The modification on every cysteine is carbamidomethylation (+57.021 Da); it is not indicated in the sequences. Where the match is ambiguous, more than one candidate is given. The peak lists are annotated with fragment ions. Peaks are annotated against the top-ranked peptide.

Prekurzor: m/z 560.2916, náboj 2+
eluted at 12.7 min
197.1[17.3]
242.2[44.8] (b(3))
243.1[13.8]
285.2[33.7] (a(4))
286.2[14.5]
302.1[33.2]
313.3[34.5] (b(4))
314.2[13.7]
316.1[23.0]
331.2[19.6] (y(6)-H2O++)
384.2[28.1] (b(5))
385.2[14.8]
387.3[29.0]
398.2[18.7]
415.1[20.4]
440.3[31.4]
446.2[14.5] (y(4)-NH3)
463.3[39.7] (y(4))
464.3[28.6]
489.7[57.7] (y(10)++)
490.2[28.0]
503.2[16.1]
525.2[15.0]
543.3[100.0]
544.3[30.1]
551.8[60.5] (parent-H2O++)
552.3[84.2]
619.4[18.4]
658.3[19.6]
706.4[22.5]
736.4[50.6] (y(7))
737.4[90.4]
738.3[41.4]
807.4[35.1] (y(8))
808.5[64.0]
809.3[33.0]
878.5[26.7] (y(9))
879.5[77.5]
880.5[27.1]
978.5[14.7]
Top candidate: AAVAAGTDMGKK [high]
Mods: none
Formula: C46H82N14O16S
Precursor mass error: -6.0 ppm
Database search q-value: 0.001
Organism: Prymnesium parvum
Measured neutral mass: 1118.569 Da

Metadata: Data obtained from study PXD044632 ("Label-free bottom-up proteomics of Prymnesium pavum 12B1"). The sample derives from Prymnesium parvum. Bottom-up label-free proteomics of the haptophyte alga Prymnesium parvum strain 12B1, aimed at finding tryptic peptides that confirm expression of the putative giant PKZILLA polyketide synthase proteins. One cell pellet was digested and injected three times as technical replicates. Sample conditions: strain: 12B1; material: lyophilized cell pellet; extract: tryptic peptides (urea/SDS lysate). Enzyme used for proteolysis: trypsin. Instrument = Orbitrap Fusion; fragmentation = CID. Fragments were measured at unit resolution, so match them within 0.5 m/z.